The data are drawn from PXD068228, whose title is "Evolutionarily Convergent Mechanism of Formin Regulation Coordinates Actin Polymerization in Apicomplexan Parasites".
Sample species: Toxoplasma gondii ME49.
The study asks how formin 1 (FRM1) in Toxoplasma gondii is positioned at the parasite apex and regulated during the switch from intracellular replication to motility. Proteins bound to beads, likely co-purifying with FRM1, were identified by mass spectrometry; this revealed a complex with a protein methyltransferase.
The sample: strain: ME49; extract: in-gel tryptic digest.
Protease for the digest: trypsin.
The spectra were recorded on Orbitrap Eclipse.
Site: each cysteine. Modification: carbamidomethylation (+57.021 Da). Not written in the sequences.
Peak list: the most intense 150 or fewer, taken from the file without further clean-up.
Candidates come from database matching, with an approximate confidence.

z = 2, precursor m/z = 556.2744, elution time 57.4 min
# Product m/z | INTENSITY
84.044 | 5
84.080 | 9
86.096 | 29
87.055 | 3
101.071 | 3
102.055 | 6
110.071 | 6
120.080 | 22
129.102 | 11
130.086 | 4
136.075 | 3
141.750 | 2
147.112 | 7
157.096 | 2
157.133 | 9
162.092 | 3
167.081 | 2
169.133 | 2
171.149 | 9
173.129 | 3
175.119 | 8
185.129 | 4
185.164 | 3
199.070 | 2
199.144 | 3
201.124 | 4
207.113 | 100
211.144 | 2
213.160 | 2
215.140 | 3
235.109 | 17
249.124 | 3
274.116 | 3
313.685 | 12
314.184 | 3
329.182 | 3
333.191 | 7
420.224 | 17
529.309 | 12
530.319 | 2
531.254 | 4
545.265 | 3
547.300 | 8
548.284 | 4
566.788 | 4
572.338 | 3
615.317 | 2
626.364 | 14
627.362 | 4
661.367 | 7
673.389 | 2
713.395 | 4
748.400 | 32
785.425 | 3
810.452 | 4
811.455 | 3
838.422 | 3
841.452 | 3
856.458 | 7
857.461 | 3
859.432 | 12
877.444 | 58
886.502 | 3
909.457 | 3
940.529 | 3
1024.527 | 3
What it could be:
  SFESLQSWK, 99%
PTMs: none | Formula: C51H74N12O16 | Error: -0.3 ppm | Intensity explained: 66% | Bonds covered: 7 of 8 | Protein: GTPase RAB7 (RAB7, A0A125YNJ9) | Residues: 317-325 | Taxon: Toxoplasma gondii | Residues the ladder does not order: S1-F2
Ion assignments: a(2) = 207.11, y(7) = 877.44, y(6) = 748.40, imm(L/I) = 86.10, imm(F) = 120.08, b(2) = 235.11, y(3) = 420.22, y(7)-H2O = 859.43, y(1)-H2O = 129.10, imm(K-NH3) = 84.08, y(2) = 333.19, y(5) = 661.37, y(1) = 147.11, imm(E) = 102.06, imm(E-H2O) = 84.04, y(4) = 548.28, y(4)-NH3 = 531.25, int SL = 201.12, y(1)-NH3 = 130.09, int SLQ = 329.18, int SL-CO = 173.13, imm(Q) = 101.07